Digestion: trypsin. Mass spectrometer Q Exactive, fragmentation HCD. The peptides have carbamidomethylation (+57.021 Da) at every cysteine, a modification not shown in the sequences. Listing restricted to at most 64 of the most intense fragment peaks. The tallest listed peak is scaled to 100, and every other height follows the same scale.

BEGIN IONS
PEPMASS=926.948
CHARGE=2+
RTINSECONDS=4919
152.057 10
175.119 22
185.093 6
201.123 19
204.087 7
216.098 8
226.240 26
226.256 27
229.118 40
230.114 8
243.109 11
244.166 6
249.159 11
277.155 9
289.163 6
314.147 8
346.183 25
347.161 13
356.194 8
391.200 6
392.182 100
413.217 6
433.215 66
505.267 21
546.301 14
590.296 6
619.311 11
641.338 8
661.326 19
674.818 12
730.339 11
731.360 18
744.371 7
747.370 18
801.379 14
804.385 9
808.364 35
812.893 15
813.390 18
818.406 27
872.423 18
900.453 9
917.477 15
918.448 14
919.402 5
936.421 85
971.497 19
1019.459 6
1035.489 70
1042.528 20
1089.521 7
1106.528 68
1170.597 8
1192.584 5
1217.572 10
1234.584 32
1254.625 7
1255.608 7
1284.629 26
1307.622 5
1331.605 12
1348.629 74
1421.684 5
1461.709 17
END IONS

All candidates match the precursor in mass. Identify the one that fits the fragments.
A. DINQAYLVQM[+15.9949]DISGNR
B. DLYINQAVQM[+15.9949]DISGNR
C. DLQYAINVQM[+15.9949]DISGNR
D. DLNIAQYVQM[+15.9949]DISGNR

The answer is B, DLYINQAVQM[+15.9949]DISGNR. Ion types: b and y; matched: 14 for A, 23 for B, 14 for C and 14 for D.

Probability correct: 99%
Matched peaks:
ion	m/z
y1+	175.119
y2+	289.163
y3+	346.183
y4+	433.215
y5+	546.301
y6+	661.326
y7+	808.364
y8+	936.421
y9+	1035.489
y10+	1106.528
y11+	1234.584
y12+	1348.629
y12++	674.818
y13+	1461.709
y13++	731.360
y14++	812.893
b2+	229.118
b3+	392.182
b4+	505.267
b5+	619.311
b6+	747.370
b7+	818.406
b8+	917.477
y8-CH4SO+	872.423
y8-NH3+	919.402
y9-CH4SO+	971.497
y10-CH4SO+	1042.528
y12-CH4SO+	1284.629
y12-NH3+	1331.605
y14-NH3++	804.385
b6-NH3+	730.339
b7-NH3+	801.379
b8-NH3+	900.453
a2+	201.123
internal-NQ	243.109
internal-LY-CO	249.159
internal-LY	277.155
internal-NQA	314.147
internal-INQ	356.194
internal-YIN	391.200
internal-NQAV	413.217
y14++ isotope	813.390